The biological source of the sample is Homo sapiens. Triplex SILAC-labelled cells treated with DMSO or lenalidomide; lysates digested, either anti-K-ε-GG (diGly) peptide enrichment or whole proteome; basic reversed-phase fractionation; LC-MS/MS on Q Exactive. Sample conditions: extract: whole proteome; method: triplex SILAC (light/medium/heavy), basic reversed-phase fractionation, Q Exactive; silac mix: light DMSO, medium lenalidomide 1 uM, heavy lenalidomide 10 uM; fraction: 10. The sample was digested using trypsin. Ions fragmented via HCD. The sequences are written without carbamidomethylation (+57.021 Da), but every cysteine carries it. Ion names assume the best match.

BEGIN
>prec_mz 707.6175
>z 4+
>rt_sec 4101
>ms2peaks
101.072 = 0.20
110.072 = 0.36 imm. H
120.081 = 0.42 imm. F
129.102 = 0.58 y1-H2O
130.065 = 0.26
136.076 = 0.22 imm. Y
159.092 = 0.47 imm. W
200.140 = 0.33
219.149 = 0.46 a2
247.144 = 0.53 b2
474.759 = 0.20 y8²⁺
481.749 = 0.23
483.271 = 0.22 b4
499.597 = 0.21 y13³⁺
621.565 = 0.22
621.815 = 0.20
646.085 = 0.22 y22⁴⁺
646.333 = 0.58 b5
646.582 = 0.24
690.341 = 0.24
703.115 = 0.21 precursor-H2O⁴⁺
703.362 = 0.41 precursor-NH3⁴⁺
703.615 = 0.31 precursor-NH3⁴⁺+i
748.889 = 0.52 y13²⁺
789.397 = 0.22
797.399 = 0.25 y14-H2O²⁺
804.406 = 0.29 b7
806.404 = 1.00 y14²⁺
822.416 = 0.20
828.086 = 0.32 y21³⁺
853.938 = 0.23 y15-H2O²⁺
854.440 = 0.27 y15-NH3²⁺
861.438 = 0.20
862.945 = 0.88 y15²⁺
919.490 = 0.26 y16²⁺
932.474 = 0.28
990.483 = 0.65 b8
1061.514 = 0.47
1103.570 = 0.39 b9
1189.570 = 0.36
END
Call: VFVHYTGWLLDGTKFDSSLDRKDK (confidence 0.90)
Calculated mass: 2826.4341 Da | Precursor mass error: +2.4 ppm | Protein match: Peptidyl-prolyl cis-trans isomerase FKBP4 (FKBP4, Q02790) | Protein's organism: Homo sapiens | Precursor neutral mass: 2826.441 Da | Residues the ladder does not order: V1-F2, T6-G7, G12-D16, S17-K24